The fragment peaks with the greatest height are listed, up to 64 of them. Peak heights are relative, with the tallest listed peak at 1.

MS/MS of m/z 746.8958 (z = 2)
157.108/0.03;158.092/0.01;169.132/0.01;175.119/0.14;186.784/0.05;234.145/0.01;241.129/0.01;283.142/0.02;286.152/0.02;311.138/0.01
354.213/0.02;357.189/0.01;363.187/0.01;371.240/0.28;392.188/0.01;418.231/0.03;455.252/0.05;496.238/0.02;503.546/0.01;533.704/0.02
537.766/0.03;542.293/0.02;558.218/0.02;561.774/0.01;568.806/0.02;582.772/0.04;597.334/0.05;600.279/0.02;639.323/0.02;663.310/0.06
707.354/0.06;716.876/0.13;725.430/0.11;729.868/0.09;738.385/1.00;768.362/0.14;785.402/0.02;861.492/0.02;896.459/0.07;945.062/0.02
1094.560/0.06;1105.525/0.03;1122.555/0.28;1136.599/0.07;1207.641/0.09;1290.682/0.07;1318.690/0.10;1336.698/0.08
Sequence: REAPQGEKPEPVR (0.99)
Modified residues: none
Calculated mass: 1491.7794 Da
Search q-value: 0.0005
Precursor neutral mass: 1491.777 Da
Annotated peaks: p-NH3 2+ at 738.39, b10 at 1122.56, y3 at 371.24, y1 at 175.12, b7 at 768.36, y6 at 725.43, b12 at 1318.69, y11 at 1207.64, y12 at 1336.70, y10 at 1136.60, a12 at 1290.68, b8 at 896.46, a10 at 1094.56, y5 at 597.33, b10-NH3 at 1105.53, y1-H2O at 157.11, y3-NH3 at 354.21, y10 2+ at 568.81, int(PQG) at 283.14, b2 at 286.15, b6 at 639.32, b10 2+ at 561.77, y1-NH3 at 158.09, b3 at 357.19

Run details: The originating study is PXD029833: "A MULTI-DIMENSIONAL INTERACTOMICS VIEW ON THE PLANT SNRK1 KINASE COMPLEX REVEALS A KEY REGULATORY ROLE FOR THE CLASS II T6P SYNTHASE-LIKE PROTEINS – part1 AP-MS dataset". Taxon: Arabidopsis thaliana. The protease here was trypsin.